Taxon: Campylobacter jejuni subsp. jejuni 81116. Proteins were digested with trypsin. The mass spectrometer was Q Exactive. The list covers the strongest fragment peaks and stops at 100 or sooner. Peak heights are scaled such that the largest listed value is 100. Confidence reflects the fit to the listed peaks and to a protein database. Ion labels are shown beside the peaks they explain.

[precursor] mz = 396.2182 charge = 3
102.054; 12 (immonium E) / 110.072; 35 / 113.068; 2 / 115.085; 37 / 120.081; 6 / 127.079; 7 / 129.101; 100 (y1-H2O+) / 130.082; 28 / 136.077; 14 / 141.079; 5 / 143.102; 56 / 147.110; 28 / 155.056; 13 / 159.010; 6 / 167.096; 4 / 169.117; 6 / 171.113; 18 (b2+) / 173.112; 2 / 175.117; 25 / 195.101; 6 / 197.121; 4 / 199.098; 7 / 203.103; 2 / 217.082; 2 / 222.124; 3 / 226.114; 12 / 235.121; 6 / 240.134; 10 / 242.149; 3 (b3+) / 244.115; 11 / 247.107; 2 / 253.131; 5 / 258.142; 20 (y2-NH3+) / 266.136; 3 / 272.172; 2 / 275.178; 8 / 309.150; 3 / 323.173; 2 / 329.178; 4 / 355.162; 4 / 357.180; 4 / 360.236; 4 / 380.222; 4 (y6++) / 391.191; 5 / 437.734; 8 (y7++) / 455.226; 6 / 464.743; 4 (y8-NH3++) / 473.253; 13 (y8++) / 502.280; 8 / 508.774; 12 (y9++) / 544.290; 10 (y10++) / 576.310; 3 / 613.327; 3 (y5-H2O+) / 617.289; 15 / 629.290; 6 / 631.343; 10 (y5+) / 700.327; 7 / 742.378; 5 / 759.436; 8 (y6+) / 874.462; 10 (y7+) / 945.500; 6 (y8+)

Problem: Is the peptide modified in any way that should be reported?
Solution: The answer is no.

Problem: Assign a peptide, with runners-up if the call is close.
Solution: VAAADKENIQK
Match confidence: 0.99

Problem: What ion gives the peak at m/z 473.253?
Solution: m/z 473.253, ion y8++, the last 8 residues (ADKENIQK), charge 2+.

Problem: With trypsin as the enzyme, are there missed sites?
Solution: Yes, 1; the enzyme did not cut after K6.

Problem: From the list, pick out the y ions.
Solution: y5, y6, y7, y8, y9 and y10.

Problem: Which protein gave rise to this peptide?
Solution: Chaperone protein DnaK (dnaK, A8FLH2), residues 551 to 561.